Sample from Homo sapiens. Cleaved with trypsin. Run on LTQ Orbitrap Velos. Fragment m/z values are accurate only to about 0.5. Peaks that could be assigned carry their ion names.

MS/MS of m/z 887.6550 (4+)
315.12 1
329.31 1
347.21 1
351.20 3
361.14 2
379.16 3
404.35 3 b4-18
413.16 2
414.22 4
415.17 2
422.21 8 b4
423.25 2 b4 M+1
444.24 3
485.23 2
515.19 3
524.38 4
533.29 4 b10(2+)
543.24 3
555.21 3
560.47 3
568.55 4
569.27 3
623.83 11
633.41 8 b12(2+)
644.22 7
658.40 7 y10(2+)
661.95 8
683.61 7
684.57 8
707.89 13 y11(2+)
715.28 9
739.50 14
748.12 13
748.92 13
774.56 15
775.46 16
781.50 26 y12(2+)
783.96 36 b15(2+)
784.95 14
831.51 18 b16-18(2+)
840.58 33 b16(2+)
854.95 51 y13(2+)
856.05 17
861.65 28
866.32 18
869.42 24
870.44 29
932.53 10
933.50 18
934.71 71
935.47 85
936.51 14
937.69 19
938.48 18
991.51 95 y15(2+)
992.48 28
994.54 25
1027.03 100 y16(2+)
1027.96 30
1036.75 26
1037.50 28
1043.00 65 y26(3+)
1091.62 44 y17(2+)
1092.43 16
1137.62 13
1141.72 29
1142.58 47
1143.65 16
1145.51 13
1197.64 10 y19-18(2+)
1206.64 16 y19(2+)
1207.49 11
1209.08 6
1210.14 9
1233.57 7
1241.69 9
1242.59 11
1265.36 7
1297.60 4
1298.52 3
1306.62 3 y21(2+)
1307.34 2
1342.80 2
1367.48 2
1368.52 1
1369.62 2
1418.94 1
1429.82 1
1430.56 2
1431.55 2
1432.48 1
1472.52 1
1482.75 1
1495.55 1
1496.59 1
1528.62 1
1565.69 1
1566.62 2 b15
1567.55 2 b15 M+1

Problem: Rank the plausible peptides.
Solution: AK(+8)LTPGC(cam)EAEAETEAIC(cam)FFVQQFTDMEHNR(+10) [high]

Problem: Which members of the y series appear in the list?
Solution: y10, y11, y12, y13, y15, y16, y17, y19, y21 and y26.

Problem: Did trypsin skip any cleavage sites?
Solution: Count: 0.

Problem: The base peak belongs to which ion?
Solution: The peak at m/z 1027.03 is y16(2+): the last 16 residues (AICFFVQQFTDMEHNR), charge 2+.